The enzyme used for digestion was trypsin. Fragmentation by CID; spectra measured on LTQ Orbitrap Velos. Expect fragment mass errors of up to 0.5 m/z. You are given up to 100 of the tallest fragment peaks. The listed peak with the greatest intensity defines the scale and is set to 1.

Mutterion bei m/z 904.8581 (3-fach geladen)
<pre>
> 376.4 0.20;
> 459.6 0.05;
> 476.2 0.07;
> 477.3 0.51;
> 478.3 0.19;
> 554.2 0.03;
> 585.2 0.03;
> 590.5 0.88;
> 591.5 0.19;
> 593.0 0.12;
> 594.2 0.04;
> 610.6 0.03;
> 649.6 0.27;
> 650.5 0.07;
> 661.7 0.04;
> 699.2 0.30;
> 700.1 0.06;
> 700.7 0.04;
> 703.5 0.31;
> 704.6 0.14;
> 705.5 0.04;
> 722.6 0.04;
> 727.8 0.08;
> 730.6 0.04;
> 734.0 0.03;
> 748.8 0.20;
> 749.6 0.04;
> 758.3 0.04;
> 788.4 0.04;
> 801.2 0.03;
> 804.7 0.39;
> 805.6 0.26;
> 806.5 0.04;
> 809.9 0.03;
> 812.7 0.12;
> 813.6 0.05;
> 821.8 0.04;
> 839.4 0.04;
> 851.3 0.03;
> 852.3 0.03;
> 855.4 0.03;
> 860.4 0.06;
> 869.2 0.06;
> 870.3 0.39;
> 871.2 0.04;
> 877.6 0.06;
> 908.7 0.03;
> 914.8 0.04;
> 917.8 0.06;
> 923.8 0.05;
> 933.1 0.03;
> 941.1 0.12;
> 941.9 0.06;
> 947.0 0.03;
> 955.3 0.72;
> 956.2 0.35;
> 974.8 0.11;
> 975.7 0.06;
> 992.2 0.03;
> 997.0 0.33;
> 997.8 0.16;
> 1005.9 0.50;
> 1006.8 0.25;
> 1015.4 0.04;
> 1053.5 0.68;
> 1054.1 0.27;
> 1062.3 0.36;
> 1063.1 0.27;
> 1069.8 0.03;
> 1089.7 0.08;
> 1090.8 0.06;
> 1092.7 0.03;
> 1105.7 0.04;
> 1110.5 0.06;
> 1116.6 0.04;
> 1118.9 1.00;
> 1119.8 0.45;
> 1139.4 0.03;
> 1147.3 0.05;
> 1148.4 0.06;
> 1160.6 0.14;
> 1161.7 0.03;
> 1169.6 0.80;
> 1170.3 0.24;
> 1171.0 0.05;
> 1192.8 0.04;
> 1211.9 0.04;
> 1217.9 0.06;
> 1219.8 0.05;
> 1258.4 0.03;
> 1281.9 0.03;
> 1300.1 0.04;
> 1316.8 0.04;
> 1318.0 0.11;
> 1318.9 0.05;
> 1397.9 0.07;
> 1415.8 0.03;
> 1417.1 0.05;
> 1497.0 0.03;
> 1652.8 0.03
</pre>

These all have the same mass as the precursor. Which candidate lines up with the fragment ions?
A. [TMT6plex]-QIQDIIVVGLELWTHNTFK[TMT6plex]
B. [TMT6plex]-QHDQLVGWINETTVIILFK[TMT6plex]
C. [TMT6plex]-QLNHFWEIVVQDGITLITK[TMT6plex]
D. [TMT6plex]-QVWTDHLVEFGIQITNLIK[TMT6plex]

Option: C; peptide: [TMT6plex]-QLNHFWEIVVQDGITLITK[TMT6plex].

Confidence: 0.99
Peak assignments: {"y1": 376.4, "y2": 477.3, "y2 isotope": 478.3, "y3": 590.5, "y3 isotope": 591.5, "b7 2+": 593.0, "b8 2+": 649.6, "b9 2+": 699.2, "y4": 703.5, "y4 isotope": 704.6, "b4": 722.6, "y5": 804.7, "y5 isotope": 805.6, "b11 2+": 812.7, "b12 2+": 870.3, "y6": 917.8, "b14 2+": 955.3, "y7": 974.8, "y7 isotope": 975.7, "b15 2+": 1005.9, "b16 2+": 1062.3, "y8": 1089.7, "y8 isotope": 1090.8, "b17 2+": 1118.9, "b18-NH3 2+ or b18-H2O 2+": 1160.6, "b18 2+": 1169.6, "y10": 1316.8, "y11-H2O": 1397.9, "y11": 1415.8}